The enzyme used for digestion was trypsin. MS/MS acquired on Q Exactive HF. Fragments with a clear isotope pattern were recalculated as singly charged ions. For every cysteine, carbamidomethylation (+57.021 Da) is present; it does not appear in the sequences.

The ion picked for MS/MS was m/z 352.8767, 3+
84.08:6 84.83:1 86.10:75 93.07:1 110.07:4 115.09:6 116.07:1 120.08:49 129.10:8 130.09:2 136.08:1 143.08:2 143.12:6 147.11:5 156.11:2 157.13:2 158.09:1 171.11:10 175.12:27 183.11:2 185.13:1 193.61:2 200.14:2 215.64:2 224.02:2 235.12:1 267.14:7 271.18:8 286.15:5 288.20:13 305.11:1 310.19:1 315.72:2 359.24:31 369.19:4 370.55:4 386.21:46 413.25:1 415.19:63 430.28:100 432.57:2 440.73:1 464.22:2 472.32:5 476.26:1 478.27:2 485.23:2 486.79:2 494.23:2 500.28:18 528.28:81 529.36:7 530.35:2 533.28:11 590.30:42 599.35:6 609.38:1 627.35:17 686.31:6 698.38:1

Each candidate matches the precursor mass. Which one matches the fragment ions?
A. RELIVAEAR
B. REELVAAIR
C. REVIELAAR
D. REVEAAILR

The answer is B. The number of matched b and y ions is 2 for A, 10 for B, 5 for C and 4 for D.

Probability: 99%
Explained peaks: y(4) at 430.28 | b(4) at 528.28 | imm(L/I) at 86.10 | b(3) at 415.19 | y(3) at 359.24 | y(1) at 175.12 | a(4) at 500.28 | b(5) at 627.35 | y(2) at 288.20 | internal-VA at 171.11 | y(2)-NH3 at 271.18 | a(5) at 599.35 | internal-AA-CO at 115.09 | internal-VA-CO at 143.12 | b(2) at 286.15 | internal-AA at 143.08 | y(4) 2+ at 215.64 | internal-AI-CO at 157.13 | y(4)-NH3 at 413.25 | internal-AI at 185.13 | y(1)-NH3 at 158.09 | b(6) at 698.38